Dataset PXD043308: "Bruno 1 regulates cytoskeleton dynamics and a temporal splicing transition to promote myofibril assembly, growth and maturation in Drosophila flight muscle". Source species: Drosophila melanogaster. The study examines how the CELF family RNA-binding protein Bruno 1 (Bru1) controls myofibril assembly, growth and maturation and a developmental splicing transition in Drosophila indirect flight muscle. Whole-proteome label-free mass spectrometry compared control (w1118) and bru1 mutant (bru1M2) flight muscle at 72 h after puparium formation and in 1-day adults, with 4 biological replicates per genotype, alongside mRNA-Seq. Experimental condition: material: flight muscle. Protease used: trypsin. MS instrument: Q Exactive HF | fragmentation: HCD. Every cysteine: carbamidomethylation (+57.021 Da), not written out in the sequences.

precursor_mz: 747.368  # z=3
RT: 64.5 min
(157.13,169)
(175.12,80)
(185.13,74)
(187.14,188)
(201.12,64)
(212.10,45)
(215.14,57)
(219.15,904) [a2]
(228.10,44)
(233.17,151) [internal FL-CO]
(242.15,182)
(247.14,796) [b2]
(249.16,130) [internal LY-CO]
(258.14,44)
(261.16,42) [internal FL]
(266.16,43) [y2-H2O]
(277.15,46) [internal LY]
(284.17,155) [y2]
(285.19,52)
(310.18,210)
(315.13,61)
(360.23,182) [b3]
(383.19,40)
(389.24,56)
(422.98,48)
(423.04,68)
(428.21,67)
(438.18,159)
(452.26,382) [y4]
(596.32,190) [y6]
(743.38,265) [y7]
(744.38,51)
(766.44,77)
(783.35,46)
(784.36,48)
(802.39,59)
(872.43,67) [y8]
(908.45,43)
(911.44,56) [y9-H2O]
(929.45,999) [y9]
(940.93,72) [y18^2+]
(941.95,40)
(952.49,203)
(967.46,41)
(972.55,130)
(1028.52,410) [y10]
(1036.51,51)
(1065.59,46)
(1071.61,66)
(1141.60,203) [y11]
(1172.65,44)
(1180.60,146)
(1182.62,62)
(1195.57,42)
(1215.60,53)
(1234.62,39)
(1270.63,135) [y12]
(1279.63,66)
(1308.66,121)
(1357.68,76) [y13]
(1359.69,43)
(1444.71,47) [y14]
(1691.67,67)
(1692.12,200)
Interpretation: VFLYDGTSSELVGEFGSPAHK
P(correct): 99%
Calculated monoisotopic mass: 2239.0797 Da | Bonds covered: 13 of 20 | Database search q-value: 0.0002 | Observed mass: 2239.082 Da | Order not shown by the fragments: V1-F2, Y4-T7, G16-S17, P18-A19, H20-K21